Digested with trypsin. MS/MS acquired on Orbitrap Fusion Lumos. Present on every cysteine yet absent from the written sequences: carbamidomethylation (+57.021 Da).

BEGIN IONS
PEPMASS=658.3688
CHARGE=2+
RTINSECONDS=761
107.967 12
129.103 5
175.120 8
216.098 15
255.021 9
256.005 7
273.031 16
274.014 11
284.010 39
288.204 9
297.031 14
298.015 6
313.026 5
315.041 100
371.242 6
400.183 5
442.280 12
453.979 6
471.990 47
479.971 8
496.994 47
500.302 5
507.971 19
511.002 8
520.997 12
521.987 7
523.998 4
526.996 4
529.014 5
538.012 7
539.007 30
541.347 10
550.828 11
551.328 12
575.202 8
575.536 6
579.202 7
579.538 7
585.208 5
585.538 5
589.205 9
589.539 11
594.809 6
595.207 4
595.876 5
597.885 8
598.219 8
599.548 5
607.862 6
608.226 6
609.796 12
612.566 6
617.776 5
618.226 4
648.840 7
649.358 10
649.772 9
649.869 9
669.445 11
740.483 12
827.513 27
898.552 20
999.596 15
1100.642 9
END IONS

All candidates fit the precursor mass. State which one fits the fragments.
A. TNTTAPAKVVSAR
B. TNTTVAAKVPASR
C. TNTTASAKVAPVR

Answer: C (TNTTASAKVAPVR). b and y ions that find a matching peak: 8 for A, 7 for B and 13 for C.

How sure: 99%
Peak annotations: 175.120 -> y1 | 216.098 -> b2 | 371.242 -> y3 | 400.183 -> b4-H2O | 442.280 -> y4 | 500.302 -> y10++ | 541.347 -> y5 | 550.828 -> y11++ | 551.328 -> y11++ isotope | 669.445 -> y6 | 740.483 -> y7 | 827.513 -> y8 | 898.552 -> y9 | 999.596 -> y10 | 1100.642 -> y11